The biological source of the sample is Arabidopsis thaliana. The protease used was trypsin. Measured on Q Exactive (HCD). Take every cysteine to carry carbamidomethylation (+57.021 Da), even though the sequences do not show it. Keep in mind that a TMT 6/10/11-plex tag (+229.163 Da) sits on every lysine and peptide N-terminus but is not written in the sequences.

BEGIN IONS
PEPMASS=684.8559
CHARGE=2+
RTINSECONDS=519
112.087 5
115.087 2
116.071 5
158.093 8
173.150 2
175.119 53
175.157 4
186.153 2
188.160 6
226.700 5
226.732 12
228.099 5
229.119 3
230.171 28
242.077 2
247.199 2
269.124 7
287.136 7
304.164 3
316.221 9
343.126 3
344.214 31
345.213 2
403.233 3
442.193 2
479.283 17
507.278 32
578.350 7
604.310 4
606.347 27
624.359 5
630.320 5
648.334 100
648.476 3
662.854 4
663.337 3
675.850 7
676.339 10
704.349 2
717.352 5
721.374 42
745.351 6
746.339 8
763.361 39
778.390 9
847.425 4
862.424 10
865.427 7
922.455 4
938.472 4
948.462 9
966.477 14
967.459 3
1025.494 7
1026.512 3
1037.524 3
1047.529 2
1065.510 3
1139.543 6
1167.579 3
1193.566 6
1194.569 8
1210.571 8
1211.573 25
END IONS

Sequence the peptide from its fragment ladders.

The neutral mass of the precursor (m/z 684.8559, 2+) is 1367.697 Da.

The y series goes from the C-terminus, and its starting value is water plus a proton (19.018):
y1 175.119: +156.101 = R
y2 304.164: +129.045 = E
y3 403.233: +99.069 = V
y 648.334: +245.101 = a gap that could be M + N
y 763.361: +115.027 = a gap consistent with D
y 862.424: +99.063 = V
y 1025.494: +163.070 = Y
What is left from the last y ion to MH+: 343.21 = N with the terminal +229.16

b ladder from the N-terminus, baseline proton = 1.007:
b1 344.214: +343.207 = N with the terminal +229.16
b2 507.278: +163.064 = Y
b3 606.347: +99.069 = V
b4 721.374: +115.027 = a gap consistent with D
b5 778.390: +57.016 = G
b6 865.427: +87.037 = S
b7 966.477: +101.050 = T
What is left from the last b ion to MH+ less water: 384.22 = a stretch that the mass alone does not identify

What the steps support is NYV(115.027 Da)GSTVER; they leave the rest open.

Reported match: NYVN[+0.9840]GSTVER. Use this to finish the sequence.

115.027 = N[+0.9840] (calculated 115.027)
Its calculated mass is 1367.688 Da, and the precursor gives 1367.697.

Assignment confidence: 99%
Fragment ions: 112.09: R-17 immonium | 158.09: y1-17 | 175.12: y1 | 229.12: VE internal | 230.17: cleaved tag | 287.14: y2-17 | 304.16: y2 | 316.22: a1 | 344.21: b1 | 345.21: b1 isotope | 403.23: y3 | 479.28: a2 | 507.28: b2 | 578.35: a3 | 606.35: b3 | 630.32: y6-18 | 648.33: y6 | 675.85: prec-18(2+) | 676.34: prec-17(2+) | 704.35: b4-17 | 721.37: b4 | 745.35: y7-18 | 746.34: y7-17 | 763.36: y7 | 778.39: b5 | 847.43: b6-18 | 862.42: y8 | 865.43: b6 | 938.47: a7 | 948.46: b7-18 | 966.48: b7 | 1025.49: y9 | 1026.51: y9 isotope | 1047.53: b8-18